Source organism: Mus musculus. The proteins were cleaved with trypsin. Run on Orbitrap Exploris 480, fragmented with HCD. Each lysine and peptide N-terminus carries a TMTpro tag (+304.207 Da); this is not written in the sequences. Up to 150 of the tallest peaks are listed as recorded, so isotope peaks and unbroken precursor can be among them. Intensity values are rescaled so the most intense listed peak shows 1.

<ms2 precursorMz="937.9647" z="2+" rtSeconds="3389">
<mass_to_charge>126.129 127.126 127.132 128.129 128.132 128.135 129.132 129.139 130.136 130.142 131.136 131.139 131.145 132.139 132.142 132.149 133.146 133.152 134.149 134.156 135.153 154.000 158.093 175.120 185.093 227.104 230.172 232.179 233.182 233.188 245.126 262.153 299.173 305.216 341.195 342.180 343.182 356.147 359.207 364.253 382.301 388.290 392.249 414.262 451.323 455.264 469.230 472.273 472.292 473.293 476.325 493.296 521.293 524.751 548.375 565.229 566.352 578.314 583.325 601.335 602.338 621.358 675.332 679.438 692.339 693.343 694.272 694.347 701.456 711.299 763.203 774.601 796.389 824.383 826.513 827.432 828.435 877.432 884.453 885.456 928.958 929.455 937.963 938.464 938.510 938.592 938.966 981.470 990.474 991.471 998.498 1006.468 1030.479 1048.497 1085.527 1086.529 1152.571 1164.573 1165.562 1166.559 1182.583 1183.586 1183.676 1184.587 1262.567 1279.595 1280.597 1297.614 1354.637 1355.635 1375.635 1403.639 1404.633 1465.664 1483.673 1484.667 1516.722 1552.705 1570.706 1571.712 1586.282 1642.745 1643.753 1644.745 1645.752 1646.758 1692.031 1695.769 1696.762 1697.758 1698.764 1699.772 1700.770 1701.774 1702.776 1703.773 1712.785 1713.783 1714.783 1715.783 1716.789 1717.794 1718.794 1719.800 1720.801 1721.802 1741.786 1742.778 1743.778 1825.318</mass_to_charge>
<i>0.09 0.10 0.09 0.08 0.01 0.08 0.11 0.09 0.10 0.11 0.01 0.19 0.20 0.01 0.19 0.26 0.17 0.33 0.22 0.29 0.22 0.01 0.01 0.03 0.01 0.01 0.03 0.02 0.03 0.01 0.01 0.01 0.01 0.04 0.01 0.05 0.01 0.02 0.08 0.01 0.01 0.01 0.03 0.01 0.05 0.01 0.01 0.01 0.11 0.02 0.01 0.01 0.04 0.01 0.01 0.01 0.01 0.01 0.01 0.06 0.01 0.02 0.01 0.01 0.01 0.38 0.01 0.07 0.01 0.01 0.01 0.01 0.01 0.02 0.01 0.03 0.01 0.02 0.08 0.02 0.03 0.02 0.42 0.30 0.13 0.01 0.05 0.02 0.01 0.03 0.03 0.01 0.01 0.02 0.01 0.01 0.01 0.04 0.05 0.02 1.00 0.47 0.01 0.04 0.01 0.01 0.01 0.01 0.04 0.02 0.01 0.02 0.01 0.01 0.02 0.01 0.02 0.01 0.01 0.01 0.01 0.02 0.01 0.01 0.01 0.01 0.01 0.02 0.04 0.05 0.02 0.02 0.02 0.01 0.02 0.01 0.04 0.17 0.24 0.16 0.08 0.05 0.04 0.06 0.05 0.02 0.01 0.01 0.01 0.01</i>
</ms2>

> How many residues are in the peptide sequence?
15 amino acid residues.

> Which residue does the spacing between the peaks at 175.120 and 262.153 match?
Measured gap 87.033 versus residue mass 87.032: a match to serine (S).

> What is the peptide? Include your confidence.
1. SEGDPSNGPEELPSR: 99%

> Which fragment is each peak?
175.120 y1 | 262.153 y2 | 359.207 y3 | 472.292 y4 | 601.335 y5 | 827.432 y7 | 884.453 y8 | 998.498 y9 | 1085.527 y10 | 1182.583 y11 | 1297.614 y12 | 1354.637 y13 | 1483.673 y14 | 392.249 b1 | 521.293 b2 | 578.314 b3 | 693.343 b4 | 877.432 b6 | 991.471 b7 | 1048.497 b8 | 1403.639 b11 | 1516.722 b12 | 158.093 y1-NH3 | 245.126 y2-NH3 | 341.195 y3-H2O | 342.180 y3-NH3 | 455.264 y4-NH3 | 583.325 y5-H2O | 981.470 y9-NH3 | 1164.573 y11-H2O | 1165.562 y11-NH3 | 1279.595 y12-H2O | 1280.597 y12-NH3 | 1465.664 y14-H2O | 675.332 b4-H2O | 1030.479 b8-H2O | 364.253 a1 | 493.296 a2 | 1375.635 a11 | 928.958 prec-H2O^2 | 937.963 prec^2 | 185.093 int PS | 227.104 int PE | 356.147 int PEE | 469.230 int PEEL | 305.216 whole tag | 126.129 reporter | 127.126 reporter | 127.132 reporter | 128.129 reporter | 128.132 reporter | 128.135 reporter | 129.132 reporter | 129.139 reporter | 130.136 reporter | 130.142 reporter | 131.136 reporter | 131.139 reporter | 131.145 reporter | 132.139 reporter | 132.142 reporter | 132.149 reporter | 133.146 reporter | 133.152 reporter | 134.149 reporter | 134.156 reporter | 135.153 reporter | 343.182 y3-NH3 M+1 | 473.293 y4 M+1 | 602.338 y5 M+1 | 694.347 b4 M+1 | 828.435 y7 M+1 | 885.456 y8 M+1 | 929.455 prec-H2O^2 M+1 | 938.464 prec^2 M+1 | 938.966 prec^2 M+2 | 1086.529 y10 M+1 | 1166.559 y11-NH3 M+1 | 1183.586 y11 M+1 | 1184.587 y11 M+2 | 1355.635 y13 M+1 | 1404.633 b11 M+1 | 1484.667 y14 M+1

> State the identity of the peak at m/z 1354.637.
The identity of the m/z 1354.637 peak is y13: the last 13 residues (GDPSNGPEELPSR), charge 1+.

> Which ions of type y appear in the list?
y1, y2, y3, y4, y5, y7, y8, y9, y10, y11, y12, y13 and y14.